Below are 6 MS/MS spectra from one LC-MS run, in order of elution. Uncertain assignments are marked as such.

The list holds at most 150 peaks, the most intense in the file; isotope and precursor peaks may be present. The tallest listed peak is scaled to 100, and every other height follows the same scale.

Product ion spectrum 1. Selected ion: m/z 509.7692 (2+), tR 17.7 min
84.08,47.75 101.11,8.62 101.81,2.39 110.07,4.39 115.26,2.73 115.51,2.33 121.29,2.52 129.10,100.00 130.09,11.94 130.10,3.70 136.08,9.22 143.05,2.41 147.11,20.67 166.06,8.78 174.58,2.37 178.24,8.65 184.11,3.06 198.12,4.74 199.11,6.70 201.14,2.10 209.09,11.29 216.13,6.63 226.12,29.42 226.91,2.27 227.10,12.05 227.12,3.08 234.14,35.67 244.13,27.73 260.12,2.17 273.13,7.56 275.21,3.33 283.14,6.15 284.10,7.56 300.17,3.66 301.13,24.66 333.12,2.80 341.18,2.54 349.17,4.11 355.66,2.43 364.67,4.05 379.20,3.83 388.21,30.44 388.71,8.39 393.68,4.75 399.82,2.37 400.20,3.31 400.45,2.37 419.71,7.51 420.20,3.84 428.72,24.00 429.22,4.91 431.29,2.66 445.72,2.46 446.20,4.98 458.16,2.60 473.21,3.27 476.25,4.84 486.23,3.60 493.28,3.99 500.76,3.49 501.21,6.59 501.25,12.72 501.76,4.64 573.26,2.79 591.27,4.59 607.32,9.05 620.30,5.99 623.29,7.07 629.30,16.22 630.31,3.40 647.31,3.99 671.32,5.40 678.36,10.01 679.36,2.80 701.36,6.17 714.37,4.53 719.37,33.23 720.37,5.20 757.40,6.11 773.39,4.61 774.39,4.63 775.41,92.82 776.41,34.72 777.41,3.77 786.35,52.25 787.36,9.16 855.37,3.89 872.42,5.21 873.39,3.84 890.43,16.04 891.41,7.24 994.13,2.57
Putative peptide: KDPANW(+31.99)KK
Probability correct: 0.90
Not ruled out: none
Molecular formula: C45H71N13O14
Bonds covered: 7 of 7
Order not fixed by the main ion series: none
What each peak is:
Imm-K-NH3 84.08
a1+ 101.11
y1-H2O+ 129.10
y1-NH3+ 130.09
y1-H2O+ isotope 130.10
y1+ 147.11
a2+ 216.13
b2-H2O+ 226.12
b2-NH3+ 227.10
b2-H2O+ isotope 227.12
b2+ 244.13
y2+ 275.21
int(PAN) 283.14
b3+ 341.18
y6++ 388.21
y6++ isotope 388.71
y7++ 445.72
y3-NH3+ 476.25
y3+ 493.28
precursor-H2O++ 500.76
int(PANW(+31.99)) 501.21
precursor-NH3++ 501.25
y4+ 607.32
int(PANW(+31.99)K) 629.30
int(PANW(+31.99)K) isotope 630.31
y5+ 678.36
y5+ isotope 679.36
y6+ 775.41
y6+ isotope 776.41
y6+ 2nd isotope 777.41
b7+ 872.42
y7+ 890.43

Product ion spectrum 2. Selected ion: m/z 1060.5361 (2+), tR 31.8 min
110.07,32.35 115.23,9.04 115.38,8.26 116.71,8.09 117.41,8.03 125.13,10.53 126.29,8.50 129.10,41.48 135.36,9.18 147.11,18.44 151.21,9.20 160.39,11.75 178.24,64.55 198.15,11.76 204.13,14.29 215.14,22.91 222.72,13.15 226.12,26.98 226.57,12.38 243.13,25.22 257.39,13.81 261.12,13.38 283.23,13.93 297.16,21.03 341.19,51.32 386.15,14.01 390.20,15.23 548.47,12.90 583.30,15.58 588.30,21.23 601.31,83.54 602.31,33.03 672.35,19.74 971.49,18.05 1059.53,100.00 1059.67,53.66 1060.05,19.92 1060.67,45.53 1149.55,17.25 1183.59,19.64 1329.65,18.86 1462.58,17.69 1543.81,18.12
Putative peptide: ELIGANKFM(+15.99)QGELAPYHGK via the M+1 peak
Probability correct: 0.90
Not ruled out: none
Molecular formula: C95H147N25O28S
Bonds covered: 7 of 18
Order not fixed by the main ion series: E1-L2, I3-Q10, G11-L13, P15-Y16
What each peak is:
Imm-H 110.07
y1-H2O+ 129.10
y1+ 147.11
y2+ 204.13
a2+ 215.14
b2+ 243.13
y3+ 341.19
y5+ 601.31
y5+ isotope 602.31
y6+ 672.35
y9+ 971.49
y12-CH4SO+ 1329.65

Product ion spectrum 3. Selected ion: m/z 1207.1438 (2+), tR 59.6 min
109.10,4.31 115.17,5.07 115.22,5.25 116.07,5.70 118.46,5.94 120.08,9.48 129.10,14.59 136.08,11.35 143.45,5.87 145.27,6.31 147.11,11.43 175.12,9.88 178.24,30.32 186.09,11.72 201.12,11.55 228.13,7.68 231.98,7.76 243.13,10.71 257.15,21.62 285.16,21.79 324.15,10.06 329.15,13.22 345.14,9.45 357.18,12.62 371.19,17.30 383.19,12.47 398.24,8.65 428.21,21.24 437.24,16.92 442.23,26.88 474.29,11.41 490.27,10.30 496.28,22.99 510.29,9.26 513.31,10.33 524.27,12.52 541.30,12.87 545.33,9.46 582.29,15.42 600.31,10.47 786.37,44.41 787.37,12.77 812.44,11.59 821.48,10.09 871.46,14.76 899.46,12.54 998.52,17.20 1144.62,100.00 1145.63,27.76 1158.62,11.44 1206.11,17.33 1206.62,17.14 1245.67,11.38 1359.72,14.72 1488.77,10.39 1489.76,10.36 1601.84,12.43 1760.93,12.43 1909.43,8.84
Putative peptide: IE(+14.02)NAVLSALENTPPELYADIVK
Probability correct: 0.85
Not ruled out: another sequence or form, 0.15
Molecular formula: C109H177N25O36
Bonds covered: 13 of 21
Order not fixed by the main ion series: I1-E2, L6-A8, P13-E15, L16-Y17, D19-V21
What each peak is:
y1-H2O+ 129.10
Imm-Y 136.08
y1+ 147.11
int(NA) 186.09
int(LS) 201.12
int(LE) 243.13
b2+ 257.15
int(NAV) 285.16
int(PPE) 324.15
int(E(+14.02)NA) 329.15
int(ENT) 345.14
int(LEN) 357.18
b3+ 371.19
int(E(+14.02)NAV) 428.21
int(PPEL) 437.24
b4+ 442.23
y4+ 474.29
a5+ 513.31
b5-NH3+ 524.27
b5+ 541.30
y5+ 545.33
int(PPELY) 600.31
b8+ 812.44
y7+ 821.48
y16-H2O++ 871.46
y10+ 1144.62
y10+ isotope 1145.63
y11+ 1245.67
y12+ 1359.72
y13+ 1488.77
y13+ isotope 1489.76
y14+ 1601.84

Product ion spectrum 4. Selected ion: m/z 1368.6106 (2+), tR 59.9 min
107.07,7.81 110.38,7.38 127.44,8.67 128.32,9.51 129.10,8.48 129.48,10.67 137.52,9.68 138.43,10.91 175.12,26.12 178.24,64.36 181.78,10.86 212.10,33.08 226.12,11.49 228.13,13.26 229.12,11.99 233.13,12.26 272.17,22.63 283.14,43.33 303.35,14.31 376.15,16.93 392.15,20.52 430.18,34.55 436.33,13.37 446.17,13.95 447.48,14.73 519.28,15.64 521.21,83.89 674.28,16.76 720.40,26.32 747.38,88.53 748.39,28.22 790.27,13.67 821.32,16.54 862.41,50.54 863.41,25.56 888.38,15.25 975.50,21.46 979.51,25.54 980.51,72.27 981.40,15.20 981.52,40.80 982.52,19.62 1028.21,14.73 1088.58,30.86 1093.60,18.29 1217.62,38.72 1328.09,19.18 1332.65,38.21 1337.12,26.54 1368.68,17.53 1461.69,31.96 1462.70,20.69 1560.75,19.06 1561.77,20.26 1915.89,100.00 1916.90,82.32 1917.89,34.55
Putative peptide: IDM(+31.99)PNAM(+15.99)PEEVEDEIIDLIGC(+57.02)ER
Probability correct: 0.90
Not ruled out: none
Molecular formula: C112H182N28O45S3
Bonds covered: 14 of 22
Order not fixed by the main ion series: I1-D2, P4-A6, P8-E10, G20-E22
What each peak is:
y1+ 175.12
int(PN) 212.10
b2+ 229.12
int(PNA) 283.14
b3+ 392.15
int(PNAM(+15.99)) 430.18
int(M(+31.99)PNA) 446.17
y4+ 521.21
b6+ 674.28
y6+ 747.38
y6+ isotope 748.39
b7+ 821.32
y7+ 862.41
y7+ isotope 863.41
y8+ 975.50
y9+ 1088.58
y10+ 1217.62
y11+ 1332.65
y12+ 1461.69
y12+ isotope 1462.70
y13+ 1560.75
y13+ isotope 1561.77
y16+ 1915.89
y16+ isotope 1916.90
y16+ 2nd isotope 1917.89

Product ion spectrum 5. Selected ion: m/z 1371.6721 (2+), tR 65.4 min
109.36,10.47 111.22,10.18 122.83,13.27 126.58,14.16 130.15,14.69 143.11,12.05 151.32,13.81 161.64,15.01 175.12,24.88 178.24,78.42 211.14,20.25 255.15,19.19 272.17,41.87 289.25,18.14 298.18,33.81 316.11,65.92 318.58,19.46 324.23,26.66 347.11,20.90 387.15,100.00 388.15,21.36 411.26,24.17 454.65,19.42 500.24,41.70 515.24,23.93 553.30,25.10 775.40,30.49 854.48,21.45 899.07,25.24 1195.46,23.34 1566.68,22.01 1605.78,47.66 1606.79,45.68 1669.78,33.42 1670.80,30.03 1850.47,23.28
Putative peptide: (+42.01)-SADAISPLIYPDLM(+15.99)NDNGFATALFK
Probability correct: 0.40
Not ruled out: another sequence or form, 0.60
What each peak is:
int(ISP) 298.18
b3+ 316.11
int(PLI) 324.23
b4+ 387.15
b4+ isotope 388.15
int(ISPL) 411.26
b5+ 500.24
y8+ 854.48
y15+ 1669.78

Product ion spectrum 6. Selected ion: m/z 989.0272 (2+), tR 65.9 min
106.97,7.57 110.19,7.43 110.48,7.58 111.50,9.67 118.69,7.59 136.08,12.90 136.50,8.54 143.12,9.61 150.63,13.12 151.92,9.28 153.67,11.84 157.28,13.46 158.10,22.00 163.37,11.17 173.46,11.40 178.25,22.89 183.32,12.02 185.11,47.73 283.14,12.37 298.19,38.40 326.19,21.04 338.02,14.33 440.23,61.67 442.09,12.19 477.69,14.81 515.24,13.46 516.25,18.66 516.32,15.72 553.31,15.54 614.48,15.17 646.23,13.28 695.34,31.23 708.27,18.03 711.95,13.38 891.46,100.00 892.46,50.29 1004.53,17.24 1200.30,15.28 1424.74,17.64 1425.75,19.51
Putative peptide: (+26.02)-WLNLSYGLLPVYQQEK
Probability correct: 0.20
Not ruled out: (+26.02)-WLNLSYGLIPVYQQEK, 0.20; another sequence or form, 0.60
These differ only by I and L, which have the same mass.
What each peak is (top candidate):
Imm-Y 136.08
a1+ 185.11
a2+ 298.19
b2+ 326.19
b3+ 440.23
y4-NH3+ 515.24
b4+ 553.31
y5+ 695.34
y7+ 891.46
y7+ isotope 892.46
y8+ 1004.53
y12+ 1424.74
y12+ isotope 1425.75

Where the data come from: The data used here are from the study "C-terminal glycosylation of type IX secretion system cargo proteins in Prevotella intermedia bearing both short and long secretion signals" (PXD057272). Derived from Prevotella intermedia ATCC 25611 = DSM 20706. Sample conditions: strain: ATCC 25611; medium: brain-heart infusion and tryptic soy broth with hemin, vitamin K and cysteine; time: 24 h growth. The proteins underwent trypsin digestion. The instrument used was Orbitrap Fusion Lumos.